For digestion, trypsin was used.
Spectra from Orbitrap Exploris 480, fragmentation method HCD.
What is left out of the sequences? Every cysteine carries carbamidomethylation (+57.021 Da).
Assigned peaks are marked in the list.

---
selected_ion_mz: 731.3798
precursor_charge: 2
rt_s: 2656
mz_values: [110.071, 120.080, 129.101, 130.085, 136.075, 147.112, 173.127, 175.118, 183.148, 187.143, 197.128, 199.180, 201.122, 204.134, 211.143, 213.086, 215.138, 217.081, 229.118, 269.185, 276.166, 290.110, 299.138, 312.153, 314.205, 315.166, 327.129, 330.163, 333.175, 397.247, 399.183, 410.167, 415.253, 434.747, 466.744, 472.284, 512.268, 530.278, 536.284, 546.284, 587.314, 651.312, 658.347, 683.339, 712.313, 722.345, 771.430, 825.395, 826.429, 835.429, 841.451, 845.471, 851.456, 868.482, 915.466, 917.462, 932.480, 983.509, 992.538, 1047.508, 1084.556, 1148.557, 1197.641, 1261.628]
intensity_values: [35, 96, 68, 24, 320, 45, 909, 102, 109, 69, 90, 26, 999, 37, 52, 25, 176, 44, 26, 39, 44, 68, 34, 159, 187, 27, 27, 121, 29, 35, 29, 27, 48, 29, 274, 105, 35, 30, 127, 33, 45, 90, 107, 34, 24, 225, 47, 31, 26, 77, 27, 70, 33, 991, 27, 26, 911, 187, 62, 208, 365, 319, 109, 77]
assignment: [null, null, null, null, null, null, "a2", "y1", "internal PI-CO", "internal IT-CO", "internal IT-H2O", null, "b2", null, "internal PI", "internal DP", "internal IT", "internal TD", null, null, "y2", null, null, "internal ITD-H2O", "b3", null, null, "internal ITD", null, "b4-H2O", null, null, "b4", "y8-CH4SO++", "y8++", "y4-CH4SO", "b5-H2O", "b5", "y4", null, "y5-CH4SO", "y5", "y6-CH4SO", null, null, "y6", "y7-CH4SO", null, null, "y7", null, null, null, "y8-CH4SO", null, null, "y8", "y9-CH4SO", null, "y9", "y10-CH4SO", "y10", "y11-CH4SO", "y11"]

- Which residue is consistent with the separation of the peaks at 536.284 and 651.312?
  gap=115.028; residue=aspartate (D); residue mass=115.027

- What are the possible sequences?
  {"SIITDPIADM(ox)LTR": "very high, 99%"}

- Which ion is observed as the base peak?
  The m/z 201.122 peak is b2, meaning the first 2 residues (SI), charge 1+.

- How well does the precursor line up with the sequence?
  Error in ppm: -6.4 (calculated m/z 731.3845).